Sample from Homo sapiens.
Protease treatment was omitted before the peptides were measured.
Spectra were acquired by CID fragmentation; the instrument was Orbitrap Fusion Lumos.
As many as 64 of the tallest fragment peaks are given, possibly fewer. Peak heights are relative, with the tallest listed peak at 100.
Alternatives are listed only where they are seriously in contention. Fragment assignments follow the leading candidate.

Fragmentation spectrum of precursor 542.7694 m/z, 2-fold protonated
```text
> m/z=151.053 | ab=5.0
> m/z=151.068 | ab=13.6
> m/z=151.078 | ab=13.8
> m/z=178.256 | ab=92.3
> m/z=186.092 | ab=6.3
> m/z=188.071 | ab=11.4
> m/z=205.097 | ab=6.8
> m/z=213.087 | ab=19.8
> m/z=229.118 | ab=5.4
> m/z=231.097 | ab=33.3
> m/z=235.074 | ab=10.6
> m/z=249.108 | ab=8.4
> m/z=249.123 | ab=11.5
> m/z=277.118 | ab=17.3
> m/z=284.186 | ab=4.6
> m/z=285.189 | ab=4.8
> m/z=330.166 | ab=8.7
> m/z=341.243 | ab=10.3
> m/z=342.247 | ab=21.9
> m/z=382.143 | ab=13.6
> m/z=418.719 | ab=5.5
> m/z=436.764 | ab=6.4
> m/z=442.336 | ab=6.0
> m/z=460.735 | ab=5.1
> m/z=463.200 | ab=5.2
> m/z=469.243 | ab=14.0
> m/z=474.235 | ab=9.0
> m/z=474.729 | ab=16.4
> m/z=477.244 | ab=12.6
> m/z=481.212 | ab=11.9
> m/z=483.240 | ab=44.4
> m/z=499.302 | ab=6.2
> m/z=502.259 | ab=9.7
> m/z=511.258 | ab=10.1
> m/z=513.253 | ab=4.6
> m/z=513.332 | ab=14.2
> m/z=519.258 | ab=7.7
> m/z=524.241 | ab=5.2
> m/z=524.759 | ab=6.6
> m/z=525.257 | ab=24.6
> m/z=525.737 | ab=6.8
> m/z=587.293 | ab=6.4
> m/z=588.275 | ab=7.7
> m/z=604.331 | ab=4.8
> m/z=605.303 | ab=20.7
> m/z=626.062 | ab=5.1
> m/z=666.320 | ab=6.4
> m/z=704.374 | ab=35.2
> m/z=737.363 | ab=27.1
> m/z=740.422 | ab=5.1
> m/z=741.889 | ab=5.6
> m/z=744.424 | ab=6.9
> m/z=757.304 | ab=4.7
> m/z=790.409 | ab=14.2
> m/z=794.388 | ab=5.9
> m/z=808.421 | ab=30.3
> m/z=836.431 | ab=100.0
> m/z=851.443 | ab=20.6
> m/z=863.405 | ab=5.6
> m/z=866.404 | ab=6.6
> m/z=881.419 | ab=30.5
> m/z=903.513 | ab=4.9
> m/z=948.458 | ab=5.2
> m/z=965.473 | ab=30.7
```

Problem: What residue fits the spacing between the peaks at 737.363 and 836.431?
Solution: Gap of 99.068 observed, consistent with residue mass 99.068 for valine (V).

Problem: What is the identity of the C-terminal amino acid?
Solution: Threonine (T).

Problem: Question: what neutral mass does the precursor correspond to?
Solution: Using (m/z − 1.00728) × 2, the mass is 1083.524 Da.

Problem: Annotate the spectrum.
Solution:
229.118 int VE
231.097 y2-H2O
249.108 y2
249.123 a2
277.118 b2
330.166 y3-H2O
418.719 b7++
474.235 b8-H2O++
474.729 b8-NH3++
483.240 b8++
519.258 b4
666.320 b5
737.363 b6
790.409 y7-H2O
808.421 y7
836.431 b7
965.473 b8

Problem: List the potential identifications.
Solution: FENKFAVET [near certain]
Further peaks fit a co-eluting peptide: M(ox)SFVQKGSW, charge 2, m/z 543.26; its peaks: y1 205.097, b2 235.074, b3 382.143, y4 477.244, b4 481.212, y5 605.303, y6 704.374, b7 794.388, y7 851.443, b8 881.419